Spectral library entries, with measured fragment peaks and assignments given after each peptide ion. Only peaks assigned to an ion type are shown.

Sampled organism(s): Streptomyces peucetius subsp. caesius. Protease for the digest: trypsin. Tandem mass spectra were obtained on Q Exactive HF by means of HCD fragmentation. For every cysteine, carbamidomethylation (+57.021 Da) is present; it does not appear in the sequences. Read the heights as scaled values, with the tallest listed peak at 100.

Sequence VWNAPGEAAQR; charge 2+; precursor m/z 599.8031
84.0448;6% (imm(E-H2O))
87.0558;8% (imm(N))
101.0715;7% (imm(Q))
141.1025;15% (int AP-CO)
158.0923;13% (y1-NH3)
159.0923;12% (imm(W))
169.0974;12% (int AP)
175.1193;36% (y1)
186.0869;4% (int NA)
258.1618;23% (a2)
286.1550;39% (b2)
301.1295;11% (int WN)
355.1602;6% (int APGE)
364.6883;9% (y7²⁺)
400.1987;22% (b3)
445.2513;10% (y4)
471.2319;4% (b4)
631.3146;9% (y6)
711.3405;4% (y7-NH3)
728.3695;100% (y7)
799.4031;25% (y8)
896.4209;8% (b9)
913.4478;47% (y9)
Confidence: 99%

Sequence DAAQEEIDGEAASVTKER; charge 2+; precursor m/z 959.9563
159.0769;21% (a2)
175.1193;31% (y1)
187.0717;43% (b2)
200.1031;25% (int AQ)
240.0984;7% (b3-H2O)
258.1088;50% (b3)
304.1616;18% (y2)
369.1432;9% (b4-NH3)
386.1649;21% (b4)
387.1501;18% (int QEE)
432.2580;11% (y3)
458.1866;5% (int AQEE)
497.2007;4% (b5-H2O)
498.1895;9% (b5-NH3)
515.2090;20% (b5)
533.3053;27% (y4)
626.2466;5% (b6-H2O)
627.2272;6% (b6-NH3)
632.3750;9% (y5)
644.2501;21% (b6)
719.4054;27% (y6)
757.3412;8% (b7)
767.3821;5% (y14²⁺)
790.4453;26% (y7)
822.4006;8% (y15-H2O²⁺)
822.8943;9% (y15-NH3²⁺)
831.4066;7% (y15²⁺)
861.4798;37% (y8)
950.9554;9% (parent-H2O²⁺)
990.5286;11% (y9)
1047.5454;95% (y10)
1144.5586;8% (y11-H2O)
1162.5708;100% (y11)
1275.6561;59% (y12)
1386.6803;10% (y13-H2O)
1404.6998;45% (y13)
1515.7274;6% (y14-H2O)
1516.7378;9% (y14-H2O 13C)
1533.7334;40% (y14)
Confidence: 99%

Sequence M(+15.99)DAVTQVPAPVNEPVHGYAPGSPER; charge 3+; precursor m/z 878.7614
197.1287;6% (int VP)
199.0714;7% (b2-CH4SO)
228.1344;10% (int QV)
230.1138;28% (int TQ)
244.0923;6% (int NE)
263.0702;64% (b2)
266.1497;8% (int PAP)
270.1088;13% (b3-CH4SO)
306.1125;6% (a3)
311.1710;23% (int PVN)
329.1825;12% (int VTQ)
334.1066;100% (b3)
365.2192;8% (int VPAP)
401.2133;14% (y3)
405.1802;19% (a4)
433.1757;29% (b4)
440.2139;18% (int PVNE)
516.2148;10% (b5-H2O)
534.2227;6% (b5)
608.3062;15% (int PAPVNE)
625.2938;6% (y6-NH3)
642.3205;45% (y6)
644.2738;10% (b6-H2O)
662.2809;11% (b6)
713.3577;19% (y7)
743.3346;7% (b7-H2O)
755.3541;8% (y14²⁺)
761.3523;12% (b7)
844.4080;6% (y16-H2O²⁺)
853.4189;67% (y16²⁺)
888.9336;9% (y17²⁺)
928.9449;7% (y18-NH3²⁺)
929.4470;10% (b9)
933.4424;36% (y9)
937.4644;75% (y18²⁺)
986.9984;13% (y19²⁺)
1042.5098;7% (y20-NH3²⁺)
1070.5012;21% (y10)
1101.5431;6% (y21²⁺)
1169.5654;6% (y11)
1266.6239;66% (y12)
1395.6758;10% (y13)
1509.7059;16% (y14)
1873.9163;14% (y18)
Confidence: 99%